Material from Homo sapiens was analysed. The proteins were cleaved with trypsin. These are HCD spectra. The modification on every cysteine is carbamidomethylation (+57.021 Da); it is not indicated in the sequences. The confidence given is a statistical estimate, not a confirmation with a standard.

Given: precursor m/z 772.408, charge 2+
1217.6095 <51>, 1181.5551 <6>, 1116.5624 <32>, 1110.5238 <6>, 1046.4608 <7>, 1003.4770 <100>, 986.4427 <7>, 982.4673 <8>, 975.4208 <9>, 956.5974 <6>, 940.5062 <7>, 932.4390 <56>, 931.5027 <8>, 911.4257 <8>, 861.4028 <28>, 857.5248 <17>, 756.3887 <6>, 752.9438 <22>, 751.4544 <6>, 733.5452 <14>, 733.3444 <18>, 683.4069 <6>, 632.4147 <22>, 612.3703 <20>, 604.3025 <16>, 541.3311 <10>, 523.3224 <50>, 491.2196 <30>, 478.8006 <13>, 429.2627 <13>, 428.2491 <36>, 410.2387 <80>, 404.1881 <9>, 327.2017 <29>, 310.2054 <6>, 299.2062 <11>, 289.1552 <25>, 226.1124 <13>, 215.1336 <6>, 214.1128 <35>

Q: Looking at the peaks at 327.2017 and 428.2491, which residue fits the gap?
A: Delta = 101.0474; match: threonine (T) (residue mass 101.0477).

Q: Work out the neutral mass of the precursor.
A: Neutral mass = 2 × (m/z − 1.00728) = 1542.801 Da.

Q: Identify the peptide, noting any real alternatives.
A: (carb)-GLITIAAQELSDNR
Confidence: secure, 99%
Other possibilities: -

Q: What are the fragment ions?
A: 299.2062 [a3+], 327.2017 [b3+], 404.1881 [y3+], 410.2387 [b4-H2O+], 428.2491 [b4+], 491.2196 [y4+], 523.3224 [b5-H2O+], 541.3311 [b5+], 604.3025 [y5+], 612.3703 [b6+], 683.4069 [b7+], 733.3444 [y6+], 861.4028 [y7+], 932.4390 [y8+], 940.5062 [b9+], 986.4427 [y9-NH3+], 1003.4770 [y9+], 1116.5624 [y10+], 1217.6095 [y11+]

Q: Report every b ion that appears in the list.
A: b3, b4, b5, b6, b7 and b9.

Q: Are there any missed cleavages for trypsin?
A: No missed sites.